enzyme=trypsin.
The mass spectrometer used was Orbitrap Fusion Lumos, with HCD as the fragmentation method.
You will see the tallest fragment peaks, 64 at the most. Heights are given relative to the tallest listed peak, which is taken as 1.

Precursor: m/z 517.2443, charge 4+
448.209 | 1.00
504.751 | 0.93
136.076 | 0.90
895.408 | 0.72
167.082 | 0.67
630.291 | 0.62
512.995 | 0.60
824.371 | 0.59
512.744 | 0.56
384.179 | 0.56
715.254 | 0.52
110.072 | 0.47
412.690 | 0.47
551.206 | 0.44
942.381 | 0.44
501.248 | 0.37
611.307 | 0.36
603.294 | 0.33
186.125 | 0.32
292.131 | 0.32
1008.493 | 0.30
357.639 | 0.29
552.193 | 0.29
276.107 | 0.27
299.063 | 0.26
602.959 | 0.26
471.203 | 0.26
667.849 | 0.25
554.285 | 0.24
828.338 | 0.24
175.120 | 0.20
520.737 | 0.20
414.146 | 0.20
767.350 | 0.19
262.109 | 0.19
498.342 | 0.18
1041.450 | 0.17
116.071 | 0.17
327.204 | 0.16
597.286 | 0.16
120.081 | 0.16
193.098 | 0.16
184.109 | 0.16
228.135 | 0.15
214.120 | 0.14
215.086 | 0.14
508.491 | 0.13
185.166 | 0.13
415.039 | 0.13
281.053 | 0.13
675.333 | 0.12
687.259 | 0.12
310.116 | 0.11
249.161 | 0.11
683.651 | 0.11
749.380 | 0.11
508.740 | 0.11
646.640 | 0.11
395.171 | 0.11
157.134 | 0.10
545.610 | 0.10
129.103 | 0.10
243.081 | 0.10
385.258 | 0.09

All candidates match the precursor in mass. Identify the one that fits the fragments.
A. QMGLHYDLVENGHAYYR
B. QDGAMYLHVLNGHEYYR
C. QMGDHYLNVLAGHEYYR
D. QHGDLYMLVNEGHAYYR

Answer C: QMGDHYLNVLAGHEYYR.

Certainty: 99%
Peak labels: 175.120 is y1+ +R, 501.248 is y3+ +YY, 630.291 is y4+ +E, 767.350 is y5+ +H, 384.179 is y5++, 824.371 is y6+ +G, 412.690 is y6++, 895.408 is y7+ +A, 448.209 is y7++, 1008.493 is y8+ +L, 504.751 is y8++, 554.285 is y9++ +V, 611.307 is y10++ +N, 667.849 is y11++ +L, 749.380 is y12++ +Y, 545.610 is y13+++ +H, 602.959 is y15+++ +GD, 646.640 is y16+++ +M, 243.081 is b2-NH3+, 414.146 is b4-H2O+, 551.206 is b5-H2O+, 552.193 is b5-NH3+, 276.107 is b5-H2O++, 715.254 is b6-NH3+, 357.639 is b6-H2O++, 828.338 is b7-NH3+, 942.381 is b8-NH3+, 471.203 is b8-H2O++, 1041.450 is b9-NH3+, 520.737 is b9-H2O++, 512.744 is parent-H2O++++, 512.995 is parent-NH3++++, 186.125 is internal NV-CO, 214.120 is internal NV, 228.135 is internal LN, 310.116 is internal GDH, 327.204 is internal LNV, 395.171 is internal AGHE, 110.072 is H immonium, 136.076 is Y immonium, 603.294 is y15+++ M+1